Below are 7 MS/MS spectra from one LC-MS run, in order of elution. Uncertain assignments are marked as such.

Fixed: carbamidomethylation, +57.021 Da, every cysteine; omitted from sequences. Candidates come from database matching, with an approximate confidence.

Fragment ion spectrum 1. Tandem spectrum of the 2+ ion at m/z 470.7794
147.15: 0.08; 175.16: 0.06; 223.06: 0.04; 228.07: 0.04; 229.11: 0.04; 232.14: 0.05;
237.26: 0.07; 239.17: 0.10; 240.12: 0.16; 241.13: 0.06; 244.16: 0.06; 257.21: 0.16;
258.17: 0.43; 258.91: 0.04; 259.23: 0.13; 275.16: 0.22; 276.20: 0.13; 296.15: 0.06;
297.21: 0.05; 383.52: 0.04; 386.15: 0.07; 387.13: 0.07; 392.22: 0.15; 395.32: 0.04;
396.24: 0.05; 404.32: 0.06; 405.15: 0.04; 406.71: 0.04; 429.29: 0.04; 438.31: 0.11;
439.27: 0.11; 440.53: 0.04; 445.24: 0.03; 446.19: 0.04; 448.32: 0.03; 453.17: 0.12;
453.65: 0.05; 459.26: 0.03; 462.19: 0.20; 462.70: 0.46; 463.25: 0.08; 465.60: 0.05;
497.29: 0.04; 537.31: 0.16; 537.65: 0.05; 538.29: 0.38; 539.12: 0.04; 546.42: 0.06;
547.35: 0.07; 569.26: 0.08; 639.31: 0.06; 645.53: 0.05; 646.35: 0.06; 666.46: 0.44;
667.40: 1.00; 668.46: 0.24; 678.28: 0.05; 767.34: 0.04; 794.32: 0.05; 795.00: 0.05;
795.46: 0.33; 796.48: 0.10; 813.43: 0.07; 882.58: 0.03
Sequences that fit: unknown

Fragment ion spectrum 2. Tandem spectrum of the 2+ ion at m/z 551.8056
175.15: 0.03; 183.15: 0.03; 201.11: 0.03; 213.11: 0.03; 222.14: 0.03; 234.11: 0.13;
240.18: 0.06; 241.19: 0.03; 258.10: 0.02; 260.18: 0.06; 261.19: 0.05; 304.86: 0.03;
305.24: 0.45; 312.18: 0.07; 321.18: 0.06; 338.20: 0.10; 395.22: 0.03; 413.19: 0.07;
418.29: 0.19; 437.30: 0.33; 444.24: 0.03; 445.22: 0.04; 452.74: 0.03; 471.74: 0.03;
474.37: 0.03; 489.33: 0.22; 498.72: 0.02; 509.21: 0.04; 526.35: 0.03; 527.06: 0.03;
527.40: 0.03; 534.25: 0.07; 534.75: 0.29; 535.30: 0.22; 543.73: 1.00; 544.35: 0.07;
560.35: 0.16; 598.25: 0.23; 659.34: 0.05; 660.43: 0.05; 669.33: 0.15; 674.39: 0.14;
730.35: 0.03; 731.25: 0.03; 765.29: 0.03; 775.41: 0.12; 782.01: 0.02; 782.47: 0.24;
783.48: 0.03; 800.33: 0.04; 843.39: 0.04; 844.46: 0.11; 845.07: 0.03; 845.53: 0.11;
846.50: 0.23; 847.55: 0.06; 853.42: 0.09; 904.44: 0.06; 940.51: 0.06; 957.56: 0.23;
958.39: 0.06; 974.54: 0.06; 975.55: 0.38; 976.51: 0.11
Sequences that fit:
  KEGETGQILK, probability 80%
Interpreted peaks: 260.18 = y2, 659.34 = y6, 845.53 = y8, 974.54 = y9, 258.10 = b2, 444.24 = b4, 730.35 = b7, 843.39 = b8, 957.56 = y9-17, 240.18 = b2-18, 543.73 = parent-17^2, 958.39 = y9-17 13C

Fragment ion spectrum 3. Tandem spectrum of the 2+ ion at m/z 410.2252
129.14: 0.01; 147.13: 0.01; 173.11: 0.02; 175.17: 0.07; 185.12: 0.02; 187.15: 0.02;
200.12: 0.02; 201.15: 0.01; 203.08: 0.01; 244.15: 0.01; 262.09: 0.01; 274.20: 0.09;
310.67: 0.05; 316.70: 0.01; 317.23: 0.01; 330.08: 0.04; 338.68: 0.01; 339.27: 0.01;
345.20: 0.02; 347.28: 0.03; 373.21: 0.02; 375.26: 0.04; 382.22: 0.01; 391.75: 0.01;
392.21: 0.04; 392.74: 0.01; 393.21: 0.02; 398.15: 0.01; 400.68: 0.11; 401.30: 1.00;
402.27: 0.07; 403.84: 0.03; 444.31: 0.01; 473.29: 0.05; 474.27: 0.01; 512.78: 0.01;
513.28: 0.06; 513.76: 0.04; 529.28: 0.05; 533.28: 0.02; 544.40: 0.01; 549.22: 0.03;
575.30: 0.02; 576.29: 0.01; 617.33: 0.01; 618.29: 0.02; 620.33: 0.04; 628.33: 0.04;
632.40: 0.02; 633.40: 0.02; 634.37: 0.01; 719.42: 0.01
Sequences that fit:
  QAFAQVR, probability 80%
Interpreted peaks: 175.17 = y1, 274.20 = y2, 402.27 = y3, 473.29 = y4, 620.33 = y5, 310.67 = y5^2, 200.12 = b2, 347.28 = b3, 330.08 = b3-17, 529.28 = b5-17, 628.33 = b6-17, 401.30 = parent-18^2, 474.27 = y4 13C

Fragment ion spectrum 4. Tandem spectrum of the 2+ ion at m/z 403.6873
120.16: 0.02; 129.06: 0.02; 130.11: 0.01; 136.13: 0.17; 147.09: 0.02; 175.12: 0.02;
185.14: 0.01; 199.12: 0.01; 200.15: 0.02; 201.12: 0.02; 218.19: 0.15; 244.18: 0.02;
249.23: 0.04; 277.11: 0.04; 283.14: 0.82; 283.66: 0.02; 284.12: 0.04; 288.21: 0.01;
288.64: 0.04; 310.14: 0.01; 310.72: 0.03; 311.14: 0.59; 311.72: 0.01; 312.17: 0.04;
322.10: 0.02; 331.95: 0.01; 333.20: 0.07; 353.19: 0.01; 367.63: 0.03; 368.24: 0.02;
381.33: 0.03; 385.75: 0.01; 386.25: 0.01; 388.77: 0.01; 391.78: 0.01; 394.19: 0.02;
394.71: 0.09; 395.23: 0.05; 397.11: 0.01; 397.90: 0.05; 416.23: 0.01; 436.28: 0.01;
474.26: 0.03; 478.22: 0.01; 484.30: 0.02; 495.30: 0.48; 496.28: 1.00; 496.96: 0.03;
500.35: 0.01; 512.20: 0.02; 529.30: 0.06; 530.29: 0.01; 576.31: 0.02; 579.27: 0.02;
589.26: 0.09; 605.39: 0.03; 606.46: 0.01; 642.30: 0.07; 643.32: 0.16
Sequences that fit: unidentified

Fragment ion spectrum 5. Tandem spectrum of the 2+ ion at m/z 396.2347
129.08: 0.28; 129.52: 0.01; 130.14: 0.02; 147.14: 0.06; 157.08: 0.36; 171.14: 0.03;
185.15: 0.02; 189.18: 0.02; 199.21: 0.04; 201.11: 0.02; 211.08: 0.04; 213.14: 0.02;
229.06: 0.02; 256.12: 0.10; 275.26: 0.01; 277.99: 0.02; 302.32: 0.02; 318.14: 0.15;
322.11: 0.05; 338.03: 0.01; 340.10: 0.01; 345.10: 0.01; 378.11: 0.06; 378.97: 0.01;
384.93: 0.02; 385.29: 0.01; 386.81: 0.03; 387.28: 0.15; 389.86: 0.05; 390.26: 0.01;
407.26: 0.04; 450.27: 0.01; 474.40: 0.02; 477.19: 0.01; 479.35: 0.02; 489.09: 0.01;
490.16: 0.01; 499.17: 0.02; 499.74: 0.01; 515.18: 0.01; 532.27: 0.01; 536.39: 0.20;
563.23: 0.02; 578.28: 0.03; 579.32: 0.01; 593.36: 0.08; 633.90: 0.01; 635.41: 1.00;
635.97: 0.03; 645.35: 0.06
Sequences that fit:
  GVVEFLK, probability 80%
Interpreted peaks: 147.14 = y1, 407.26 = y3, 536.39 = y4, 635.41 = y5, 318.14 = y5^2, 157.08 = b2, 256.12 = b3, 645.35 = b6, 129.08 = a2 or y1-18, 387.28 = parent-18^2

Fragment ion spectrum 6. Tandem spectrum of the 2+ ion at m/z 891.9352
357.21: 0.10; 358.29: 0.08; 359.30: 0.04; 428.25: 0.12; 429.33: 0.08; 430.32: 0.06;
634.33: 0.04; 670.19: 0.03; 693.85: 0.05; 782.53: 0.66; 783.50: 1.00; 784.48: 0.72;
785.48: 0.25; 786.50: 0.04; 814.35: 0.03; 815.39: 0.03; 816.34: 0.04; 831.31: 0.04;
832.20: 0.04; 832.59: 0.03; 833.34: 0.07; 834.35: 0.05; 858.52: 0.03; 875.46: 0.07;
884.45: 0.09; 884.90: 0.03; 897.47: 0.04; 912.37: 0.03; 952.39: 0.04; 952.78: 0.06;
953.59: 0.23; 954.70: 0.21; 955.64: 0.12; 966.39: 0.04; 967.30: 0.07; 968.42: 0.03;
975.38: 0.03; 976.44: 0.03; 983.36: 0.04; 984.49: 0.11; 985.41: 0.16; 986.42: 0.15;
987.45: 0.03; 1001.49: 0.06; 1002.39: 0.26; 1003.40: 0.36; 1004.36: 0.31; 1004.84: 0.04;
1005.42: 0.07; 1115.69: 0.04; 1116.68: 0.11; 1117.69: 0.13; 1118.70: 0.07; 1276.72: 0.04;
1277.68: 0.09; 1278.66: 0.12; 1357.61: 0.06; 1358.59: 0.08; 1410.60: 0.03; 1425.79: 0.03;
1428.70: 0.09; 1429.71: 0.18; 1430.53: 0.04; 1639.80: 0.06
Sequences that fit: unassigned

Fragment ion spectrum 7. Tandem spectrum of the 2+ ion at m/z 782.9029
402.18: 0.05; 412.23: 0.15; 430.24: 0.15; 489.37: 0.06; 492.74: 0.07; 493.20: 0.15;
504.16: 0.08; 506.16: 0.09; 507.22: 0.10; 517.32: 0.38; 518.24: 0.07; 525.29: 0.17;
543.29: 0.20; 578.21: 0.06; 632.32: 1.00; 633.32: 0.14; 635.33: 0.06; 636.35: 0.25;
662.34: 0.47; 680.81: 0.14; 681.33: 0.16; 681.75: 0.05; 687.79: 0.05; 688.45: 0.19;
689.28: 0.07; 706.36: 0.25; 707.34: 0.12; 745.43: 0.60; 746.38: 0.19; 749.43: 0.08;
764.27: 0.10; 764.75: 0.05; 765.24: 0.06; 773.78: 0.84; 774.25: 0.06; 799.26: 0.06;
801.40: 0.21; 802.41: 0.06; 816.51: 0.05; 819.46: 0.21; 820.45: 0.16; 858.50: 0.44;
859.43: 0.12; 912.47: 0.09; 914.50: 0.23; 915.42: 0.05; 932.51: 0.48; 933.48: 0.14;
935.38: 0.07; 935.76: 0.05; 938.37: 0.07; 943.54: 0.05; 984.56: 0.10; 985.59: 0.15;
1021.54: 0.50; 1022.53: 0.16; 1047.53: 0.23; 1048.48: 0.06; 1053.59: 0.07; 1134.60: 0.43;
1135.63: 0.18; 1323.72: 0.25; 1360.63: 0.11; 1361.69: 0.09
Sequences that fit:
  SADGVLYLIDPSEGK as its M+1 isotope, probability 90%
Monoisotopic mass: 1562.7828 Da | Bond coverage: 7 of 14 | Stretches of unproven order: S1-V5, P11-E13, G14-K15
Interpreted peaks: 517.32 = y5, 632.32 = y6, 745.43 = y7, 858.50 = y8, 1021.54 = y9, 1134.60 = y10, 430.24 = b5, 543.29 = b6, 706.36 = b7, 819.46 = b8, 932.51 = b9, 1047.53 = b10, 1360.63 = b13, 412.23 = b5-18, 525.29 = b6-18, 688.45 = b7-18, 801.40 = b8-18, 914.50 = b9-18, 773.78 = parent-18^2, 518.24 = y5 13C, 633.32 = y6 13C, 689.28 = b7-18 13C, 707.34 = b7 13C, 746.38 = y7 13C, 802.41 = b8-18 13C, 859.43 = y8 13C, 915.42 = b9-18 13C, 933.48 = b9 13C, 1022.53 = y9 13C, 1048.48 = b10 13C, 1135.63 = y10 13C, 1361.69 = b13 13C

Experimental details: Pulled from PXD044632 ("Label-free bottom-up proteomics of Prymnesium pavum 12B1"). Species sampled: Prymnesium parvum. Experimental condition: strain: 12B1; material: lyophilized cell pellet; extract: tryptic peptides (urea/SDS lysate). Digestion was done with trypsin. Instrument: Orbitrap Fusion; fragmentation: CID. Fragment m/z values are accurate only to about 0.5.